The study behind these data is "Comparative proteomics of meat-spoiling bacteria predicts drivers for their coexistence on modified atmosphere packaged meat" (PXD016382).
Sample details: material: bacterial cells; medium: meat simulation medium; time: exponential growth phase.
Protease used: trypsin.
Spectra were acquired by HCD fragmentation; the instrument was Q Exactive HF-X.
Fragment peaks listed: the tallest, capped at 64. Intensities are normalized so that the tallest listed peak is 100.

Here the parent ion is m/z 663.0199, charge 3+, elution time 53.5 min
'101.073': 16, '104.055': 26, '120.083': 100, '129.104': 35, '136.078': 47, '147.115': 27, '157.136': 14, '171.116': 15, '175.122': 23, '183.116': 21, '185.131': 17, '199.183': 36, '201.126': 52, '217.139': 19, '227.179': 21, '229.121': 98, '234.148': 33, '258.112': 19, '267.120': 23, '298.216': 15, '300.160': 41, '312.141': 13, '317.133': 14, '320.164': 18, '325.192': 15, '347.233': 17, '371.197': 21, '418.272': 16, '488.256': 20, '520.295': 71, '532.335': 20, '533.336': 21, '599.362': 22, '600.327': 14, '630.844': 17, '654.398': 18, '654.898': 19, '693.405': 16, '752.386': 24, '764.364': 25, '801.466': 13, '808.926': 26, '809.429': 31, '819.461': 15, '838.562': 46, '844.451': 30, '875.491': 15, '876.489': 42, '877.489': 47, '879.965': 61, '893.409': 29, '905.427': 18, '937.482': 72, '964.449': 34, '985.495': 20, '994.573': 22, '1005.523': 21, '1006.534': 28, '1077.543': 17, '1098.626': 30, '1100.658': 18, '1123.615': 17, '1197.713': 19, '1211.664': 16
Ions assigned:
y1 +K: 147.12
y2 +S: 234.15
y3 +L: 347.23
y4 +A: 418.27
y6 +FQ: 693.41
y9 +STL: 994.57
y10 +E: 1123.62
y11^2+ +H: 630.84
y13^2+ +DQ: 752.39
y14^2+ +L: 808.93
y15^2+ +A: 844.45
y16^2+ +A: 879.97
y17^2+ +D: 937.48
b2 +ID: 229.12
b3 +A: 300.16
b4 +A: 371.20
y1-18: 129.10
a2: 201.13
DAA internal: 258.11
imm(Q): 101.07
imm(F): 120.08
y14^2+ iso1: 809.43
Match: IDAALDQHESTLFQALSK [99%]
PTMs: none
Molecular formula: C87H139N23O30
Calculated mass: 1986.0058 Da
Intensity explained: 44%
Bond coverage: 13 of 17
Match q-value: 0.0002
Precursor neutral mass: 1986.038 Da
Order not shown by the fragments: D6-Q7, S10-L12, F13-Q14